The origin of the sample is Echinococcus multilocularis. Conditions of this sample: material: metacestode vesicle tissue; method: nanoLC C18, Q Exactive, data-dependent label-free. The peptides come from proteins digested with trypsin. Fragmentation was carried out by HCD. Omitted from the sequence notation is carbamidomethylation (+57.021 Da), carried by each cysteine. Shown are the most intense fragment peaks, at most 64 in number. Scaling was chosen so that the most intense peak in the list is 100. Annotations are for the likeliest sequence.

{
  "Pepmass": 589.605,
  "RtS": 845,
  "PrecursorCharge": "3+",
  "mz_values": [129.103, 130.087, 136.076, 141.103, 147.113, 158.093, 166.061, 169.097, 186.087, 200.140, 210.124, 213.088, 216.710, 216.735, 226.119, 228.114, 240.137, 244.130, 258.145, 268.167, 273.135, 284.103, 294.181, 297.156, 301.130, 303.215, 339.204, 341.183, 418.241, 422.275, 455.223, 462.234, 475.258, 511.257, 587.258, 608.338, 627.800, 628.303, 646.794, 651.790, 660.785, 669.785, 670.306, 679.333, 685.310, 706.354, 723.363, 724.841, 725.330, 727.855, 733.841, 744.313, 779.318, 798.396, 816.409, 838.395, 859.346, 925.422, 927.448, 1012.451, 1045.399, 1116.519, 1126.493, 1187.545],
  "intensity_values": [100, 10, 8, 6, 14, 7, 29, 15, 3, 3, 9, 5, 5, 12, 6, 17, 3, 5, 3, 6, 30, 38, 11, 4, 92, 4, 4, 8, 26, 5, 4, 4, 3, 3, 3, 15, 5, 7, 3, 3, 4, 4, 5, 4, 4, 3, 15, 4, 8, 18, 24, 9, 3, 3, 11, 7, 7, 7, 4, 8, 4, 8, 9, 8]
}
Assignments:
147.113: y(1)
294.181: y(2)
422.275: y(3)
608.338: y(5)
723.363: y(6)
838.395: y(7)
925.422: y(8)
1012.451: y(9)
1126.493: y(10)
627.800: y(11) 2+
685.310: y(12) 2+
733.841: y(13) 2+
301.130: b(2)
129.103: y(1)-H2O
130.087: y(1)-NH3
724.841: y(13)-H2O 2+
725.330: y(13)-NH3 2+
273.135: a(2)
341.183: internal PDK
455.223: internal PDKN
462.234: internal GEKF
136.076: Y immonium
Best candidate: YHPDKNSSDN(deam)GEKFK
Confidence: 99%
Modified residues: deamidation on N10 | Molecular formula: C76H111N21O28 | Explained intensity: 54% | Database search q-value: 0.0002 | Protein match: DnaJ subfamily A (EmuJ_000101800, A0A087VYQ3) | Species: Echinococcus multilocularis | Order not fixed by the main ion series: Y1-H2, G11-E12